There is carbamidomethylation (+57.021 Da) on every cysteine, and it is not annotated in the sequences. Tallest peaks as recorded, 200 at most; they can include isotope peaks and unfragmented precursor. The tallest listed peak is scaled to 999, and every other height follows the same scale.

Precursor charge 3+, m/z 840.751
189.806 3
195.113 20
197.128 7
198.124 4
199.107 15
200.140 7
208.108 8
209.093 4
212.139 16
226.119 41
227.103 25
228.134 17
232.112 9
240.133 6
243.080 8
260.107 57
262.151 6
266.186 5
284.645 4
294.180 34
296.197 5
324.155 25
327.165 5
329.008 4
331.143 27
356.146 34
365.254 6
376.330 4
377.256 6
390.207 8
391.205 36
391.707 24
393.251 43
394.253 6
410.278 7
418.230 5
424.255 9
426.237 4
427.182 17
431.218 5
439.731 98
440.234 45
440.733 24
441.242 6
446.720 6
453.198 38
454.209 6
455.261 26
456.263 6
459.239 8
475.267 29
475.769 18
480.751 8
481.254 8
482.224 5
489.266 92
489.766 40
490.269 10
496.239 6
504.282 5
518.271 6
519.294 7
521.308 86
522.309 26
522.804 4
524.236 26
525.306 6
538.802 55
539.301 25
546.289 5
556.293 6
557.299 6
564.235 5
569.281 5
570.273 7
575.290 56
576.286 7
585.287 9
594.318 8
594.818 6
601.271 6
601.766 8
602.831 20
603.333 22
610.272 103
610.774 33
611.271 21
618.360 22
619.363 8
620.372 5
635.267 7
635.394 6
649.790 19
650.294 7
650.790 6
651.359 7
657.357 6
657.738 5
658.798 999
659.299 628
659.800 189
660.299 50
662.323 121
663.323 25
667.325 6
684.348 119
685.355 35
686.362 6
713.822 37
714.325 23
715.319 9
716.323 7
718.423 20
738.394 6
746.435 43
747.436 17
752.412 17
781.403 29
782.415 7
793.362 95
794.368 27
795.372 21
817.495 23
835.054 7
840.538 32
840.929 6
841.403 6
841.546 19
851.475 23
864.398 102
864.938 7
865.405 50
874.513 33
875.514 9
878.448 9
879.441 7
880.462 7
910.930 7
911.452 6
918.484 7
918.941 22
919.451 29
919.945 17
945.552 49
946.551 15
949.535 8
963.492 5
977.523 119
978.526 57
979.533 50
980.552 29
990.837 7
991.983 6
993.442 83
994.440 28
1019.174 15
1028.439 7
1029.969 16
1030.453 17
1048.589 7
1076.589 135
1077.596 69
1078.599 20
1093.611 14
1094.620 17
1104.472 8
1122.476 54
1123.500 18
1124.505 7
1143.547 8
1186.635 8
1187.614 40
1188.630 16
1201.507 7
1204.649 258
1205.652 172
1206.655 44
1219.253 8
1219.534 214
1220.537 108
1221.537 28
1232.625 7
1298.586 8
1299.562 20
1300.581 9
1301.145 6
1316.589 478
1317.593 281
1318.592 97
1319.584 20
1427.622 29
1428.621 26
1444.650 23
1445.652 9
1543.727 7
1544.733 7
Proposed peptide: VCAKPQPPVVQPPEEAMSGQQSR
Est. probability: 99%
Share of listed intensity explained: 88%; Bonds covered: 20 of 22; Protein's organism: Homo sapiens; Neutral mass: 2519.231 Da
Interpreted peaks:
| m/z | ion |
|---|---|
| 195.113 | internal PP |
| 197.128 | internal PV |
| 198.124 | internal PQ-28 |
| 199.107 | internal PE-28 |
| 200.140 | internal AK |
| 209.093 | internal PE-18 |
| 226.119 | internal PQ |
| 227.103 | internal PE |
| 228.134 | internal VQ |
| 232.112 | a2 |
| 260.107 | b2 |
| 262.151 | y2 |
| 294.180 | internal PPV |
| 296.197 | internal PVV |
| 324.155 | internal PPE |
| 331.143 | b3 |
| 356.146 | internal PEE |
| 390.207 | y3 |
| 391.205 | b7^2 |
| 391.707 | b7^2 M+1 |
| 393.251 | internal PPVV |
| 394.253 | internal PPVV M+1 |
| 424.255 | internal PVVQ |
| 427.182 | internal PEEA |
| 431.218 | b8-17^2 |
| 439.731 | b8^2 |
| 440.234 | b8^2 M+1 |
| 440.733 | b8^2 M+2 |
| 453.198 | internal PPEE |
| 459.239 | b4 |
| 480.751 | b9-17^2 |
| 481.254 | b9-17^2 M+1 |
| 489.266 | b9^2 |
| 489.766 | b9^2 M+1 |
| 490.269 | b9^2 M+2 |
| 518.271 | y4 |
| 519.294 | internal PQPPV |
| 521.308 | internal PPVVQ |
| 522.309 | internal PPVVQ M+1 |
| 524.236 | internal PPEEA |
| 538.802 | b10^2 |
| 539.301 | b10^2 M+1 |
| 556.293 | b5 |
| 575.290 | y5 |
| 594.318 | b11-17^2 |
| 594.818 | b11-17^2 M+1 |
| 601.271 | y11-18^2 |
| 601.766 | y11-17^2 |
| 602.831 | b11^2 |
| 603.333 | b11^2 M+1 |
| 610.272 | y11^2 |
| 610.774 | y11^2 M+1 |
| 611.271 | y11^2 M+2 |
| 618.360 | internal PQPPVV |
| 619.363 | internal PQPPVV M+1 |
| 620.372 | internal PQPPVV M+2 |
| 649.790 | y12-18^2 |
| 650.294 | y12-18^2 M+1 |
| 650.790 | y12-18^2 M+2 |
| 651.359 | b12^2 |
| 658.798 | y12^2 |
| 659.299 | y12^2 M+1 |
| 659.800 | y12^2 M+2 |
| 660.299 | y12^2 M+3 |
| 662.323 | y6 |
| 663.323 | y6 M+1 |
| 667.325 | b6-17 |
| 684.348 | b6 |
| 685.355 | b6 M+1 |
| 686.362 | b6 M+2 |
| 713.822 | y13-18^2 |
| 714.325 | y13-18^2 M+1 |
| 781.403 | b7 |
| 793.362 | y7 |
| 794.368 | y7 M+1 |
| 795.372 | y7 M+2 |
| 864.398 | y8 |
| 865.405 | y8 M+1 |
| 878.448 | b8 |
| 918.941 | y17^2 |
| 919.451 | y17^2 M+1 |
| 949.535 | a9 |
| 977.523 | b9 |
| 978.526 | b9 M+1 |
| 979.533 | b9 M+2 |
| 993.442 | y9 |
| 994.440 | y9 M+1 |
| 1076.589 | b10 |
| 1077.596 | b10 M+1 |
| 1078.599 | b10 M+2 |
| 1104.472 | y10-18 |
| 1122.476 | y10 |
| 1186.635 | b11-18 |
| 1187.614 | b11-17 |
| 1204.649 | b11 |
| 1205.652 | b11 M+1 |
| 1206.655 | b11 M+2 |
| 1219.534 | y11 |
| 1220.537 | y11 M+1 |
| 1221.537 | y11 M+2 |
| 1298.586 | y12-18 |
| 1299.562 | y12-17 |
| 1316.589 | y12 |
| 1317.593 | y12 M+1 |
| 1318.592 | y12 M+2 |
| 1319.584 | y12 M+3 |
| 1427.622 | y13-17 |
| 1428.621 | y13-17 M+1 |
| 1444.650 | y13 |
| 1445.652 | y13 M+1 |
| 1543.727 | y14 |
| 1544.733 | y14 M+1 |

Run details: Species of origin: Homo sapiens. Sample conditions: run type: fraction series; material: cell lysate tryptic digest; method: 2D SCX-RP UHPLC-MS/MS, short gradients; fraction: SCX 100 mM salt step. Ion dissociation was performed by HCD.